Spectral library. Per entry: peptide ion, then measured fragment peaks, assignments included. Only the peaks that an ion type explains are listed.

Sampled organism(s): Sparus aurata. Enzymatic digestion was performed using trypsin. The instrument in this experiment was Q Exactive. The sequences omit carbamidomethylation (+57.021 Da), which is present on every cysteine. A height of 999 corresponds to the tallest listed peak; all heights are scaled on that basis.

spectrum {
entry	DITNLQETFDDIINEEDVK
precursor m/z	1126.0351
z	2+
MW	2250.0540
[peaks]
201.123 , 930 a2
216.098 , 472 int TN
228.134 , 287 int NL
229.118 , 990 b2
231.061 , 154 int DD
246.181 , 408 y2
312.155 , 433 b3-18
329.182 , 597 int ITN
330.166 , 373 b3
361.207 , 365 y3
426.198 , 454 b4-18
444.208 , 482 b4
472.240 , 130 y4-18
488.163 , 301 int NEED
490.249 , 243 y4
539.283 , 178 b5-18
540.268 , 203 b5-17
557.294 , 999 b5
619.294 , 235 y5
733.334 , 924 y6
797.365 , 294 b7-17
814.390 , 157 b7
846.417 , 638 y7
959.506 , 247 y8
1074.528 , 373 y9
1189.556 , 522 y10
1336.627 , 685 y11
1437.671 , 674 y12
1548.709 , 231 y13-18
1549.710 , 282 y13-18 iso1
1566.725 , 679 y13
1677.753 , 523 y14-17
}
Reliability: secure, 99%

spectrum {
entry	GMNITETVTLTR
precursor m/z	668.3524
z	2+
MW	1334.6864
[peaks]
104.053 , 999 immonium M
161.074 , 178 a2
175.119 , 205 y1
189.069 , 150 b2
303.112 , 337 b3
490.297 , 214 y4
690.411 , 236 y6
819.457 , 338 y7
920.502 , 961 y8
}
Reliability: secure, 99%